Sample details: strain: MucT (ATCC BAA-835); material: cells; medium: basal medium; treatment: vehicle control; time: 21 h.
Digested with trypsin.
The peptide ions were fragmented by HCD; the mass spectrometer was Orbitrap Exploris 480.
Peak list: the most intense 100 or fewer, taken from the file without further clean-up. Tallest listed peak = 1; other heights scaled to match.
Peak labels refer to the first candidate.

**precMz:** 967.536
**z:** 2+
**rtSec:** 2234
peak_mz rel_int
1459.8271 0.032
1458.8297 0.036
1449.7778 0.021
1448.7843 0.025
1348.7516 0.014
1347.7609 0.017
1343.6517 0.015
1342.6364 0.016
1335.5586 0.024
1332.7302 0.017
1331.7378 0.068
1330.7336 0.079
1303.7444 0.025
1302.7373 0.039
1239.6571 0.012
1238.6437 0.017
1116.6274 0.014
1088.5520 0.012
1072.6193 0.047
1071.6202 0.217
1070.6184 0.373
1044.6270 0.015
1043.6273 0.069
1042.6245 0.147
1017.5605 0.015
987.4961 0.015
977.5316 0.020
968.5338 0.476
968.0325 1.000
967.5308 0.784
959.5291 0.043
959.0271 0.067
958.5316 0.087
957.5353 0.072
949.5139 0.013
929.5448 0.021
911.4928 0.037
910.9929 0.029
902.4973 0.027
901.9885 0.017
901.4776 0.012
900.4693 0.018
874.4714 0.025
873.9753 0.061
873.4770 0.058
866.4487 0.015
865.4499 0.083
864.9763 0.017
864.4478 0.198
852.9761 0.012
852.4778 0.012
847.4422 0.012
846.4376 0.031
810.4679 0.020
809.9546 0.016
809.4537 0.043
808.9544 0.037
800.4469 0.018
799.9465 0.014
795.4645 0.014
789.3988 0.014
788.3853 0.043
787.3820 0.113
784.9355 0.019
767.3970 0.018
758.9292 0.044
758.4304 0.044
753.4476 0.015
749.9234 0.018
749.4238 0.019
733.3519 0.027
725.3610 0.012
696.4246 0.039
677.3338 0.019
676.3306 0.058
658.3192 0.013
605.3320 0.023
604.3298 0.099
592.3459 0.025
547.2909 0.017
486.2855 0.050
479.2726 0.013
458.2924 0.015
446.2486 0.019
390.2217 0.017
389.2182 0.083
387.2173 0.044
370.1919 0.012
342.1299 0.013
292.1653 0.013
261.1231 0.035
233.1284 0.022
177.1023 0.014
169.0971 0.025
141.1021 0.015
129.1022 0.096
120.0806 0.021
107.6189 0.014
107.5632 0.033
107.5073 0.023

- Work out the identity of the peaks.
  604.3298 (y6), 767.3970 (y7), 864.4478 (y8), 977.5316 (y9), 1238.6437 (y12), 1448.7843 (y14), 852.4778 (y16^2), 387.2173 (b3), 486.2855 (b4), 696.4246 (b6), 753.4476 (b7), 810.4679 (b8), 957.5353 (b9), 479.2726 (b9^2), 1070.6184 (b10), 1330.7336 (b12), 1458.8297 (b13), 758.4304 (b14^2), 808.9544 (b15^2), 873.4770 (b16^2), 901.9885 (b17^2), 846.4376 (y8-H2O), 370.1919 (b3-NH3), 749.4238 (b14-H2O^2), 799.9465 (b15-H2O^2), 800.4469 (b15-NH3^2), 458.2924 (a4), 929.5448 (a9), 1042.6245 (a10), 1302.7373 (a12), 958.5316 (prec-H2O^2), 967.5308 (prec^2), 233.1284 (int. PY-CO), 261.1231 (int. PY), 292.1653 (int. YK), 389.2182 (int. PYK), 547.2909 (int. PYKGT), 676.3306 (int. PYKGTE), 120.0806 (imm. F), 390.2217 (int. PYK isotope), 605.3320 (y6 isotope), 677.3338 (int. PYKGTE isotope), 749.9234 (b14-H2O^2 isotope), 758.9292 (b14^2 isotope), 809.4537 (b15^2 isotope), 809.9546 (b15^2 2nd isotope), 847.4422 (y8-H2O isotope), 852.9761 (y16^2 isotope), 865.4499 (y8 isotope), 866.4487 (y8 2nd isotope), 873.9753 (b16^2 isotope), 874.4714 (b16^2 2nd isotope), 902.4973 (b17^2 isotope), 959.0271 (prec-H2O^2 isotope), 959.5291 (prec-H2O^2 2nd isotope), 968.0325 (prec^2 isotope), 968.5338 (prec^2 2nd isotope), 1043.6273 (a10 isotope), 1044.6270 (a10 2nd isotope), 1071.6202 (b10 isotope), 1072.6193 (b10 2nd isotope), 1239.6571 (y12 isotope), 1303.7444 (a12 isotope), 1331.7378 (b12 isotope), 1332.7302 (b12 2nd isotope), 1449.7778 (y14 isotope), 1459.8271 (b13 isotope)

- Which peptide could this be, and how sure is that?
  1) MVRVPIGGFLPYKGTEGL (prob. 0.99)
Likely also present: GFPAFSIYGKDVQDATDTSIPEDVAEK/3 at m/z 967.47, with 787.3820 (y7), 900.4693 (y8), 987.4961 (y9), 1088.5520 (y10)